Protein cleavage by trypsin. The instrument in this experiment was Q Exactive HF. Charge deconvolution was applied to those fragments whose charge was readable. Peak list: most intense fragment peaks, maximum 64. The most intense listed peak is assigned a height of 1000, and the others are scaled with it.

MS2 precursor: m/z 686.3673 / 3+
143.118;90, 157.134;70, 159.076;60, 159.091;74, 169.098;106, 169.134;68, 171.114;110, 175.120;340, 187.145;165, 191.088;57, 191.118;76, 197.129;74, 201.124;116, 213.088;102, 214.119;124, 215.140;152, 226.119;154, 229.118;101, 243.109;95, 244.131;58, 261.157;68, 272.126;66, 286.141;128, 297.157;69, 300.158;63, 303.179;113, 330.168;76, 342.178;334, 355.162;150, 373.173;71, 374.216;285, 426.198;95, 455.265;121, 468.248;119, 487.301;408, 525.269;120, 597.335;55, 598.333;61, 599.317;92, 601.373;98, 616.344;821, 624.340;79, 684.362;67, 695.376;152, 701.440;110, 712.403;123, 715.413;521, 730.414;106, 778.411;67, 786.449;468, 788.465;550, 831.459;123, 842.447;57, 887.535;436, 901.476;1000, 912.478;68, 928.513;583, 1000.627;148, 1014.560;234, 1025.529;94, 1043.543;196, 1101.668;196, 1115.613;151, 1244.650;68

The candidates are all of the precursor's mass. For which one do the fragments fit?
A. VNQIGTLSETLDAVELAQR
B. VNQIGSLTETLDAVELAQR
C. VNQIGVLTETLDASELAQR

B
Compare the matched b and y ions: 15 for A, 17 for B and 8 for C.

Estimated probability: 0.99
Interpreted peaks: int IG-CO (143.12), int IG (171.11), y1 (175.12), int LT-CO (187.15), int LT-H2O (197.13), int SL (201.12), b2 (214.12), int LT (215.14), int LD (229.12), int NQ (243.11), int DAV (286.14), int LDA (300.16), y2 (303.18), int TLD (330.17), b3 (342.18), y3 (374.22), b4 (455.27), y4 (487.30), y5-H2O (598.33), b6 (599.32), y5 (616.34), b7-NH3 (695.38), b7 (712.40), y6 (715.41), y7 (786.45), y8 (901.48), y9 (1014.56), b10-H2O (1025.53), b10 (1043.54), y10 (1115.61), y11 (1244.65)